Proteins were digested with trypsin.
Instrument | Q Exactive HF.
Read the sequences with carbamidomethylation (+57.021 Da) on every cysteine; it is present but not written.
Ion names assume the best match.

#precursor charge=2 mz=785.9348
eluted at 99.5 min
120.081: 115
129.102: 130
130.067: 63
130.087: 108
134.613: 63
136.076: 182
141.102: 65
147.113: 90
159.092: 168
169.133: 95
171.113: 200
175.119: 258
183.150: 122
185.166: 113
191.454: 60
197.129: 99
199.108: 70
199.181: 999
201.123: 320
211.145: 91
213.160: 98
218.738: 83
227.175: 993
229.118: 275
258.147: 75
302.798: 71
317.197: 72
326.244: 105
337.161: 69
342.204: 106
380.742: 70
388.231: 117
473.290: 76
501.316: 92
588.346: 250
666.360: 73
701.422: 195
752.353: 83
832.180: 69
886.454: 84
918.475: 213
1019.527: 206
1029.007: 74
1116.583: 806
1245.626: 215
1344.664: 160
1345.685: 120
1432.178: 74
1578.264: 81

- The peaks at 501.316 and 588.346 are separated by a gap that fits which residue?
  Taking the difference yields 87.030, in agreement with serine (S), residue mass 87.032.

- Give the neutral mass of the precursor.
  Using (m/z − 1.00728) × 2, the mass is 1569.855 Da.

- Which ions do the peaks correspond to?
  171.113 int PT-CO, 175.119 y1, 185.166 int IV-CO, 199.108 int PT, 199.181 a2, 201.123 int LS, 213.160 int IV, 227.175 b2, 229.118 int VE, 317.197 y3, 326.244 b3, 342.204 int IVE, 388.231 y4, 501.316 y5, 588.346 y6, 918.475 y9, 1019.527 y10, 1116.583 y11, 1245.626 y12

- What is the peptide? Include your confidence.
  #1 IIVEPTGCLSLAAAR [0.99]

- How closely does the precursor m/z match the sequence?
  The mass error is +0.1 ppm, as the calculated m/z is 785.9347.

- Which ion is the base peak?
  m/z 199.181 corresponds to a2, i.e. the first 2 residues (II), charge 1+, minus CO.

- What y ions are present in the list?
  y1, y3, y4, y5, y6, y9, y10, y11 and y12.